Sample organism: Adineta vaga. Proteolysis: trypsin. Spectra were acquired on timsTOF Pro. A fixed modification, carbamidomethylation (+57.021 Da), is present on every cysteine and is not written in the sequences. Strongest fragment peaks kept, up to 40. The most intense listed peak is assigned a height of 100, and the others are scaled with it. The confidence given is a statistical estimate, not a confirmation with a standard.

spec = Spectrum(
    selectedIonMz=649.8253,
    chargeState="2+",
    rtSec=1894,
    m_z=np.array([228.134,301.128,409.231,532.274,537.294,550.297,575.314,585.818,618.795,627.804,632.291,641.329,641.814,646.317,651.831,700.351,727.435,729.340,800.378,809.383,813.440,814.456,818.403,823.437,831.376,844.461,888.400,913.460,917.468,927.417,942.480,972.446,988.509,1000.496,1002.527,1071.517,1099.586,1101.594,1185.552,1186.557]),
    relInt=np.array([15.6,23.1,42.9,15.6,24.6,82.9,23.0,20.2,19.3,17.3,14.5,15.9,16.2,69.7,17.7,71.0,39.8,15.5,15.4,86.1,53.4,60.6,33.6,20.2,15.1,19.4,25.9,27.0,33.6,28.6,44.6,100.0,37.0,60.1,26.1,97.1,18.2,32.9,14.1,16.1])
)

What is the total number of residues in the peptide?
The peptide has 12 residues.

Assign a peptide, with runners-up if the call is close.
INVYYNEAAGGK
Estimated probability: 99%

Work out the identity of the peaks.
532.274 (y6) | 646.317 (y7) | 809.383 (y8) | 972.446 (y9) | 1071.517 (y10) | 1185.552 (y11) | 228.134 (b2) | 1186.557 (y11 isotope)
Apparently also in the isolation window: YHSLAPMYYR, 2+, precursor 650.81. Ions: 301.128 (b2) | 632.291 (y4) | 729.340 (y5) | 800.378 (b7) | 913.460 (y7) | 1000.496 (y8)